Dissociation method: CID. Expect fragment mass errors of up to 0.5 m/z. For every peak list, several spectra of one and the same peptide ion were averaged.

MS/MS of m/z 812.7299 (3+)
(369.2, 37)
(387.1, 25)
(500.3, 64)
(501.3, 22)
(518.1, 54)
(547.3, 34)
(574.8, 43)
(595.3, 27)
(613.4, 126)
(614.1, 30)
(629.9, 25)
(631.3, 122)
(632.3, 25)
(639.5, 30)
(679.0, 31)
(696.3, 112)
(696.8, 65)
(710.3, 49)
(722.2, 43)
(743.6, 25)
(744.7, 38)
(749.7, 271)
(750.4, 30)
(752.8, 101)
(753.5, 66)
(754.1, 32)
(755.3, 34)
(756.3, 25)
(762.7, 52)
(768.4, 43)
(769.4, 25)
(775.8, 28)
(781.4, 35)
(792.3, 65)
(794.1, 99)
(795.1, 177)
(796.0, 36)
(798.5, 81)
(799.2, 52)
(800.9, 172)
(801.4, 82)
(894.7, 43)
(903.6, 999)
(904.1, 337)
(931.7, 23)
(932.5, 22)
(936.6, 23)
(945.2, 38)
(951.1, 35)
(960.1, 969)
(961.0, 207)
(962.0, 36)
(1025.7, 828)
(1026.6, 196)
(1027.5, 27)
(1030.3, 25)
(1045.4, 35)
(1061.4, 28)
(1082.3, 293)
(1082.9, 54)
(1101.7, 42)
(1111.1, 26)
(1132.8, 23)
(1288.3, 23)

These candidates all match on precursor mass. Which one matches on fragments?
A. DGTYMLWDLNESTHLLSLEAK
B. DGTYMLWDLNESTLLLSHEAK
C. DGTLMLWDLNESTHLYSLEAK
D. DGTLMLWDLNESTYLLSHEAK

C fits best. Matched b and y fragment ions: 7 for A, 4 for B, 19 for C and 16 for D.

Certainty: almost certain
Labelled peaks: 903.6 y_15++, 960.1 y_16++, 1025.7 y_17++, 1082.3 y_18++, 749.7 y_19-H2O+++ or y_19-NH3+++, 613.4 b_6-H2O, 631.3 b_6, 696.3 y_12++, 752.8 y_13++, 801.4 y_14-H2O++, 798.5 b_14-H2O++, 518.1 b_5, 710.3 y_6, 574.8 y_10++, 369.2 b_4-H2O, 547.3 y_5, 639.5 y_11++, 1061.4 y_9, 632.3 b_6 iso1, 387.1 b_4